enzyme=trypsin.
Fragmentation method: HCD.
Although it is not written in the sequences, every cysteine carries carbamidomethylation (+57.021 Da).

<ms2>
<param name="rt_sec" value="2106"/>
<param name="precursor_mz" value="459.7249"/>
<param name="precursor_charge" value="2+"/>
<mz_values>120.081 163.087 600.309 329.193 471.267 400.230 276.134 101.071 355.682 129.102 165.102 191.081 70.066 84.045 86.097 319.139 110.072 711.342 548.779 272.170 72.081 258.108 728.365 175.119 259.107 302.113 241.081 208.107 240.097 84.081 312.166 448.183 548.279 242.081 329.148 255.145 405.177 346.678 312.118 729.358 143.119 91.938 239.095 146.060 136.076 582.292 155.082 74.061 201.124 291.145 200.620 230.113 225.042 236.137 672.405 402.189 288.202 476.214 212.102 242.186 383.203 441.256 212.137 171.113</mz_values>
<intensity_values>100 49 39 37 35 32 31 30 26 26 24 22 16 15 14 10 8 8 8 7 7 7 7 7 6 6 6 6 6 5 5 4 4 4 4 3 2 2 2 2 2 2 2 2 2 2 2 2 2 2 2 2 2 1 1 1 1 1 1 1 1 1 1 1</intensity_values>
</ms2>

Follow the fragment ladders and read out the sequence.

Precursor m/z 459.7249, charge 2+, neutral mass 917.435 Da.

y ladder, read from the C-terminal end, beginning with water plus a proton (19.018):
y1 175.119: +156.101 = R
y2 272.170: +97.051 = P
y3 329.193: +57.023 = G
y4 400.230: +71.037 = A
y5 471.267: +71.037 = A
y6 600.309: +129.042 = E
y7 728.365: +128.056 = Q
Remaining mass between the last y ion and MH+: 190.08 = F with the terminal +43.01

b-ion ladder, read starting at the N-terminus, from a single proton (1.007):
b1 191.081: +190.074 = F with the terminal +43.01
b2 319.139: +128.058 = Q
b3 448.183: +129.044 = E

So the match is [Carbamyl]-FQEAAGPR, and its mass works out to 917.436 Da.

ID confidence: 99%
Labelled peaks:
120.081: imm F
163.087: a1
600.309: y6
329.193: y3
471.267: y5
400.230: y4
101.071: imm Q
355.682: y7-H2O(2+)
191.081: b1
70.066: imm P
84.045: imm E-H2O
319.139: b2
711.342: y7-NH3
272.170: y2
258.108: int(QE)
728.365: y7
175.119: y1
302.113: b2-NH3
240.097: int(QE-H2O)
312.166: y3-NH3
448.183: b3
329.148: int(QEA)
255.145: y2-NH3
155.082: int(GP)
291.145: a2
200.620: y4(2+)
230.113: int(QE-CO)
236.137: y5(2+)
383.203: y4-NH3